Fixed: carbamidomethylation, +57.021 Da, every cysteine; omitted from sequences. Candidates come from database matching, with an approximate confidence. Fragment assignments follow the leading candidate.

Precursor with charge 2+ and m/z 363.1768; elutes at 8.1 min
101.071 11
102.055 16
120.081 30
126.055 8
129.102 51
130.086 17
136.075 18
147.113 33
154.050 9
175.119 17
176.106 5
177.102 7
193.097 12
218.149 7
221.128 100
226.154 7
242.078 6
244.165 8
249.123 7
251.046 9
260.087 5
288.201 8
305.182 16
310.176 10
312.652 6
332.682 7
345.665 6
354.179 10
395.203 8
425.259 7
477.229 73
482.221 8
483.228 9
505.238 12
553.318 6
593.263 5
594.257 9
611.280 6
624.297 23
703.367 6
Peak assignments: y1 +K 147.113; y2 +A 218.149; y3 +S 305.182; y5 +GD 477.229; y6 +F 624.297; y6^2 312.652; b2 +TF 249.123; y1-H2O 129.102; y1-NH3 130.086; a2 221.128; internal GDS-H2O 242.078; internal GDS 260.087; imm. F 120.081
Proposed peptide: TFGDSAK (very high)
Modified residues: none
Chemical formula: C31H48N8O12
Mass error: -0.2 ppm
Share of listed intensity explained: 60%
Cleavages seen: 5 of 6
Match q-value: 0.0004
Neutral mass: 724.339 Da
Order not shown by the fragments: G3-D4

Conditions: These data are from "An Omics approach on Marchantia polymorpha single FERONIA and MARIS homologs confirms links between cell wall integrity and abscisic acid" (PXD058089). Source species: Marchantia polymorpha. Conditions of this sample: run type: fraction series; material: thallus with rhizoids; pooled conditions: Tak-1, Tak-2, Mpfer-1, Mpmri-1; extract: strong cation exchange fractionation; fraction: SCX fraction 5. Protease for the digest: trypsin. MS instrument: Q Exactive Plus | fragmentation: HCD.